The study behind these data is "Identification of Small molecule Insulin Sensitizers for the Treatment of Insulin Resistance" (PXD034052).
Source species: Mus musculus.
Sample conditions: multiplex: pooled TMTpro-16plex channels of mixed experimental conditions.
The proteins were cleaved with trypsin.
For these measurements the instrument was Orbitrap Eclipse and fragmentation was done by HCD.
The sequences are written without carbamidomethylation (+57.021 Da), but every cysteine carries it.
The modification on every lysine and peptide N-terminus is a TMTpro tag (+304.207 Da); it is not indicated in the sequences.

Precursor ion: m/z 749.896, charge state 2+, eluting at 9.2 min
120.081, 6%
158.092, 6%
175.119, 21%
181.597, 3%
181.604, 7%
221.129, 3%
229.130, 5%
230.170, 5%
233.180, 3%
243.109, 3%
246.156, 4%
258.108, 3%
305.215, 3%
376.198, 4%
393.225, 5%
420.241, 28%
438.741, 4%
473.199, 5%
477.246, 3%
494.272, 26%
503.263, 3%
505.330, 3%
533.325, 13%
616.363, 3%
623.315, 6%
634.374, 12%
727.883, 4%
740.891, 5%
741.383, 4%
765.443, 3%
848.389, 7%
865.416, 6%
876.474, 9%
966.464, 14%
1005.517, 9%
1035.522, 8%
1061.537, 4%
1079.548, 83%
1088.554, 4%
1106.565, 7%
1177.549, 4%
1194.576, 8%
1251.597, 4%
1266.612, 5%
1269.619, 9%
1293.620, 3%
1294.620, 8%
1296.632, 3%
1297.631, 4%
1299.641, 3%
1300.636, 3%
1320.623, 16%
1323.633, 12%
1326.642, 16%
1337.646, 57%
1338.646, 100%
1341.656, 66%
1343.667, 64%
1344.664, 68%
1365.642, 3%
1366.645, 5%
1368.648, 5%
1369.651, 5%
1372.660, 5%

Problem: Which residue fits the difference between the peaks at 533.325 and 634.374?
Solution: The gap comes to 101.049. The residue that fits is threonine (T), residue mass 101.048.

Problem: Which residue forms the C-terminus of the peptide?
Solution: Arginine (R).

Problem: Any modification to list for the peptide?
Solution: No modifications to list.

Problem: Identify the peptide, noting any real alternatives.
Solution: {"DITNQETFAR": 0.99}

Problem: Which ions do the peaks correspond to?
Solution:
1079.548,y9
420.241,b1
494.272,y4
175.119,y1
966.464,y8
533.325,b2
634.374,b3
876.474,b5
1005.517,b6
848.389,y7-17
1106.565,b7
865.416,y7
623.315,y5
158.092,y1-17
120.081,Imm-F
393.225,y3
740.891,parent-18^2+
229.130,y2-17
473.199,internal-TNQE
246.156,y2
741.383,parent-17^2+
1088.554,b7-18
1061.537,y9-18
616.363,b3-18
305.215,cleaved tag
477.246,y4-17
505.330,a2

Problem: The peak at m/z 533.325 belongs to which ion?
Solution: m/z 533.325 is b2: the first 2 residues (DI), charge 1+.